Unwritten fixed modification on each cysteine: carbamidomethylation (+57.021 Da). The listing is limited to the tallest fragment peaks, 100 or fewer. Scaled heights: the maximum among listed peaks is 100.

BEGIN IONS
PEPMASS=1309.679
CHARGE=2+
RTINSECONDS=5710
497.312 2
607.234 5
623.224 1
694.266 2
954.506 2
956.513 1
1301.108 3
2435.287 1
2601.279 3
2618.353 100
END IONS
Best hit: SPFGPPSAFQTGIPTQGLLDAVVYR
Match confidence: uncertain
Observed mass: 2617.343 Da
Annotated peaks: 2618.35 (precursor)

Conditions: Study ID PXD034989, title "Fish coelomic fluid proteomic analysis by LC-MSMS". The peptides result from digestion with trypsin. Recorded on timsTOF Pro.